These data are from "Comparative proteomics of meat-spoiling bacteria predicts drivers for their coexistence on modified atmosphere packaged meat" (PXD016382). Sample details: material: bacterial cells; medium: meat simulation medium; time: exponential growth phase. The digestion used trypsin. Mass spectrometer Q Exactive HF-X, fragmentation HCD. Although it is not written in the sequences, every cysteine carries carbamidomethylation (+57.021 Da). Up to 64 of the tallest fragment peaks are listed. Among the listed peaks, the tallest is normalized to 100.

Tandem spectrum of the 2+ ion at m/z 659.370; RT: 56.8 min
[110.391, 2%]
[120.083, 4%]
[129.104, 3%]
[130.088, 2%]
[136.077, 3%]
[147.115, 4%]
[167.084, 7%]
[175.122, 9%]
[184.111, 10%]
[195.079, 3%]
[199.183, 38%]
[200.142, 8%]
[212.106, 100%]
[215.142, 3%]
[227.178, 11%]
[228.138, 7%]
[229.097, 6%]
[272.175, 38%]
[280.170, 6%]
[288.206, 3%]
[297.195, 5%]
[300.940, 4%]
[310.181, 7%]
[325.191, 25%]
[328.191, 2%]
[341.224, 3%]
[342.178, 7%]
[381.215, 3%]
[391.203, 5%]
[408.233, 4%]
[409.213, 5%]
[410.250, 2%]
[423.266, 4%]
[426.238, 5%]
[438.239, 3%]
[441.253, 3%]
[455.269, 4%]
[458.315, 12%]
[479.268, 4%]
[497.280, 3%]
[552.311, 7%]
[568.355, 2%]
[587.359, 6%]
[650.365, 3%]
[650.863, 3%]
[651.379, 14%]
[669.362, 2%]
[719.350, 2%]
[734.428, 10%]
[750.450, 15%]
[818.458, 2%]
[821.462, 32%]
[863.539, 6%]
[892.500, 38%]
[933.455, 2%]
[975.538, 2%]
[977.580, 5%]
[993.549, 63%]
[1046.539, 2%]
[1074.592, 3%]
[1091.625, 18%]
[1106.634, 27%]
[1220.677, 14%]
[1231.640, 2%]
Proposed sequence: PNITASFEGILR
Estimated confidence: confident
Modifications: none; Chemical formula: C59H96N16O18; Intensity explained: 69%; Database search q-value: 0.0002; Source protein: Uncharacterized protein (RAK27_17335, A0AAW9K3Q7); Protein's organism: Carnobacterium maltaromaticum; Order taken from the database: G9-I10
Peak labels:
- imm(F), 120.08
- y1, 175.12
- a2, 184.11
- b2-NH3, 195.08
- int IL-CO, 199.18
- int NI-CO, 200.14
- b2, 212.11
- int IT, 215.14
- int IL, 227.18
- int NI, 228.14
- y2, 288.21
- a3, 297.20
- b3, 325.19
- b4-H2O, 408.23
- b4-NH3, 409.21
- b4, 426.24
- y8-NH3++, 438.24
- y4, 458.32
- b5-H2O, 479.27
- b5, 497.28
- y5, 587.36
- precursor-H2O++, 650.37
- precursor-NH3++, 650.86
- y6, 734.43
- y7, 821.46
- y8, 892.50
- y9-H2O, 975.54
- y9, 993.55
- y10, 1106.63
- y11, 1220.68